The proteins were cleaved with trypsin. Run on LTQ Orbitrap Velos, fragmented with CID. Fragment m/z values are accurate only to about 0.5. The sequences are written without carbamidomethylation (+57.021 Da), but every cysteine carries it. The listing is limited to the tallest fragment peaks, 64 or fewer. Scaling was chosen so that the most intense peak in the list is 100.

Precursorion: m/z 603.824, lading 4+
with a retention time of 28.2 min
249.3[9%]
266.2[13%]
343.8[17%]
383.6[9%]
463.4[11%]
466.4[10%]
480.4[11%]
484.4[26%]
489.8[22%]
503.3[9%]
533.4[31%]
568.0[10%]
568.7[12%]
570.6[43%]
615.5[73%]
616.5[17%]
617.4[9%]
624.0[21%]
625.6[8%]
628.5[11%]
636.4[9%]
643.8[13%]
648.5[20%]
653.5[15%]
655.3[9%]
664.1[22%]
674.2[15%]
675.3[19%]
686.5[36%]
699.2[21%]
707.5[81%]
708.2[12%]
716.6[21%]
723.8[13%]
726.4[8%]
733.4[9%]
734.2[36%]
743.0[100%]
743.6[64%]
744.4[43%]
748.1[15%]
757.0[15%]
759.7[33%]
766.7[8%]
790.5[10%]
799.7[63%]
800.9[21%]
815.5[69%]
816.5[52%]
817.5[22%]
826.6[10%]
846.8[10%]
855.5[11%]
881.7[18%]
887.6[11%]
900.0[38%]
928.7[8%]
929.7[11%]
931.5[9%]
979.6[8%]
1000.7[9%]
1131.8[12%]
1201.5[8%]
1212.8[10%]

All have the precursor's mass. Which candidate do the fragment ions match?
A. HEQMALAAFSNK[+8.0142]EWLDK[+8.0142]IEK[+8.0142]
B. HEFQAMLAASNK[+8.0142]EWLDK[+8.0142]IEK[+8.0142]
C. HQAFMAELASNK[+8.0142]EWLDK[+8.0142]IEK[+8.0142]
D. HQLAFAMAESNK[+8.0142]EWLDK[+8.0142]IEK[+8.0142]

(C)
Matches among the b and y ions: 9 for A, 12 for B, 18 for C and 11 for D.

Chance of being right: 99%
Fragment matches:
266.2  b2
343.8  b6 2+
466.4  b4-H2O
484.4  b4
533.4  y4
615.5  b5
616.5  b5 M+1
648.5  y5
664.1  y10 2+
686.5  b6
707.5  y11 2+
733.4  b13 2+
743.0  y12 2+
799.7  y13 2+
815.5  b7
826.6  b14 2+
929.7  y7-H2O
931.5  b16-H2O 2+
1212.8  y9